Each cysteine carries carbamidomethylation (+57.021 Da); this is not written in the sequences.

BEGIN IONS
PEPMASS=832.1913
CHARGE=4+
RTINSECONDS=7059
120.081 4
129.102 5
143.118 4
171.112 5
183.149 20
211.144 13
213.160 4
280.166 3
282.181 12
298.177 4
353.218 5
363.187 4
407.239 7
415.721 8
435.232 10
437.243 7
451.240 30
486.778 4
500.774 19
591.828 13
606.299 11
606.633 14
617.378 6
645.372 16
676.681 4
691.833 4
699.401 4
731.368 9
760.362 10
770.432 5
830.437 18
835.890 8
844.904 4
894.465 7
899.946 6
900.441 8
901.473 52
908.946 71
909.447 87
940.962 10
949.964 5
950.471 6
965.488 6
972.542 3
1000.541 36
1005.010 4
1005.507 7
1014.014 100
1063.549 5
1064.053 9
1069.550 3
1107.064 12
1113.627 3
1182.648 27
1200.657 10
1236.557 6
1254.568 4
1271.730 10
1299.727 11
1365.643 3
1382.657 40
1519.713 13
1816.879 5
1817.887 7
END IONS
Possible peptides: {"MACRVLVAVLSVPLPSLHPEFDRFVETDK": "90%"}
Mods: only the fixed ones
Calculated mass: 3324.7363 Da
Precursor mass error: -0.1 ppm
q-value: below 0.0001
Species: Trichoplusia ni
Precursor neutral mass: 3324.736 Da
Order not fixed by the main ion series: M1-L6, P15-L17, P19-D22, R23-E26, T27-K29
Ion assignments:
120.081,immonium F
129.102,y1-H2O
143.118,VA-CO internal
171.112,VA internal
183.149,PL-CO internal
211.144,PL internal
213.160,VL internal
280.166,LPS-H2O internal
298.177,LPS internal
363.187,y3
415.721,b7^2+
435.232,PSLH internal
451.240,b8^2+
500.774,b9^2+
591.828,b11-H2O^2+
606.299,y15^3+
606.633,y15^3+ 13C
645.372,PLPSLH internal
691.833,y11^2+
731.368,b6
760.362,y12^2+
830.437,b7
894.465,y7
899.946,y15-H2O^2+
900.441,y15-NH3^2+
901.473,b8
908.946,y15^2+
909.447,y15^2+ 13C
965.488,y16^2+
972.542,b18^2+
1000.541,b9
1005.010,y17-H2O^2+
1005.507,y17-NH3^2+
1014.014,y17^2+
1063.549,y18^2+
1064.053,y18^2+ 13C
1107.064,y19^2+
1113.627,b10
1182.648,b11-H2O
1200.657,b11
1271.730,a12
1299.727,b12
1382.657,y11
1519.713,y12
1816.879,y15
1817.887,y15 13C

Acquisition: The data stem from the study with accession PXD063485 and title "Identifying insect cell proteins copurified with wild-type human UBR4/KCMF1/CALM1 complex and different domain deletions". organism=Trichoplusia ni. Human UBR4/KCMF1/CALM1 E4 ubiquitin ligase complexes (wild type and deletions of the KCMF1 ZZ-DZB domain, the UBR4 BS2 domain or the UBR4 UBL domain) were purified from insect cells. LC-MS identified insect proteins that copurify with the complexes, looking for proteins lost on domain deletion. Digests with three proteases were used to map the native N-termini of the copurified proteins. Each run is a combined search result covering several complex variants. Experimental condition: strain: High Five cells; material: purified recombinant human UBR4/KCMF1/CALM1 complex with copurified insect proteins; extract: HisTrap affinity and size-exclusion purification. Proteolysis: trypsin. Instrument: Orbitrap Exploris 480, HCD.